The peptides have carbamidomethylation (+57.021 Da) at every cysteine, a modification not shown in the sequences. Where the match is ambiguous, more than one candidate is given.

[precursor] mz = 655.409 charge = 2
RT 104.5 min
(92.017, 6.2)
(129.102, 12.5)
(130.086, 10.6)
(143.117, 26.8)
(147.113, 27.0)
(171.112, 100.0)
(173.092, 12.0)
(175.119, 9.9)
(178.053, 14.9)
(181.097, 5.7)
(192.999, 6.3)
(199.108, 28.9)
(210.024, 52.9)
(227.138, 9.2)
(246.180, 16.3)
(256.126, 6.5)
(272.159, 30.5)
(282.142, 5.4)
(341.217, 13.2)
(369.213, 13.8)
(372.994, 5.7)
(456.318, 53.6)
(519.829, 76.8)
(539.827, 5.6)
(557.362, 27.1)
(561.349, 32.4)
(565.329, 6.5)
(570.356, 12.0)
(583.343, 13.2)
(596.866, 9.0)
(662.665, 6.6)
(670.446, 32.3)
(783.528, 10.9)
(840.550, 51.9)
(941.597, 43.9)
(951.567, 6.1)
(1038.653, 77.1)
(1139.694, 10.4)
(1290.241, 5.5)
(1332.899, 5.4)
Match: VATPTGLITPIVK [99%]
Elemental formula: C61H108N14O17
Explained intensity: 84%
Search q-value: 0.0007
Order taken from the database: V1-A2, P10-I11
Annotation:
mz,ion
129.10,y(1)-H2O
130.09,y(1)-NH3
143.12,a(2)
147.11,y(1)
171.11,b(2)
173.09,int AT
181.10,int TP-H2O
199.11,int TP
246.18,y(2)
256.13,int PTG
272.16,b(3)
341.22,a(4)
369.21,b(4)
456.32,y(4)
519.83,y(10)²⁺
557.36,y(5)
561.35,y(11)-H2O²⁺
570.36,y(11)²⁺
583.34,int PTGLIT
596.87,y(12)-H2O²⁺
670.45,y(6)
783.53,y(7)
840.55,y(8)
941.60,y(9)
1038.65,y(10)
1139.69,y(11)

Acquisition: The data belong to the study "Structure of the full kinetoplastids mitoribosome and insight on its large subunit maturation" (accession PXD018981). The study covers Leishmania tarentolae and Trypanosoma cruzi cruzi. The peptides result from digestion with trypsin. MS/MS acquired on Q Exactive.